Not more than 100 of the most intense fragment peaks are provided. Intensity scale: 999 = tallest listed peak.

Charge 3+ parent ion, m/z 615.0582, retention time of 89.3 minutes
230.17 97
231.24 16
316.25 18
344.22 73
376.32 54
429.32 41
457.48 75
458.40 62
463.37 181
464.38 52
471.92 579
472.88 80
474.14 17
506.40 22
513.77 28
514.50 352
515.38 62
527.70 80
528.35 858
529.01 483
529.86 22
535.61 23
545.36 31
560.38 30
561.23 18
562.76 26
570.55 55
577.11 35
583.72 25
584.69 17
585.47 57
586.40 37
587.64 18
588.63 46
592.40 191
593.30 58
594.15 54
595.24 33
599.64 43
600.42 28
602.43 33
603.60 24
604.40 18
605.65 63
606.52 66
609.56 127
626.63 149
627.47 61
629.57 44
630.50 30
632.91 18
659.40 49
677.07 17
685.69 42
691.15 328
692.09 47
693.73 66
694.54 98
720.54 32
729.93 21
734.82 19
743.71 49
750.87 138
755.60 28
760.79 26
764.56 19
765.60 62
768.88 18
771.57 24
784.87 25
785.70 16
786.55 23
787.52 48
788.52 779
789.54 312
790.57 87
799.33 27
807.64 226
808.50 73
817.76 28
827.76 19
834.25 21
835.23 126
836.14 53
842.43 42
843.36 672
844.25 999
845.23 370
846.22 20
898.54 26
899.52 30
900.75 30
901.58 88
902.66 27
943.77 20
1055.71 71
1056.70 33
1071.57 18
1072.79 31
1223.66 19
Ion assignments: b1 = 344.22; y1 = 376.32; a2 = 429.32; y2 = 463.37; y2 iso1 = 464.38; b4 2+ = 471.92; b5 2+ = 528.35; b6 2+ = 577.11; b3 = 585.47; y3 = 592.40; y3 iso1 = 593.30; b7 2+ = 626.63; b8 2+ = 691.15; y9 2+ = 750.87; y5 = 788.52; y5 iso1 = 789.54; y6 = 901.58; y6 iso1 = 902.66; b5 = 1055.71; b5 iso1 = 1056.70
Top candidate: [TMT6plex]-NIQK[TMT6plex]LPVESK[TMT6plex]
Estimated confidence: 0.99
Other possibilities: none
Formula: C75[13C]12H150N17[15N]3O22 | Theoretical neutral mass: 1842.1547 Da | Mass error: -1.1 ppm | Bonds covered: 8 of 9 | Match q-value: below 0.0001 | Organism: Homo sapiens | Measured neutral mass: 1842.153 Da | Order not fixed by the main ion series: I2-Q3

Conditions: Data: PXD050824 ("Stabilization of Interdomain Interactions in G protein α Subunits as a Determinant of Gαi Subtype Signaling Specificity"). Organism of origin: Homo sapiens. Cleavage enzyme: trypsin. Peptides were fragmented with CID and the spectra were recorded on Orbitrap Fusion. Fragments were measured at unit resolution, so match them within 0.5 m/z.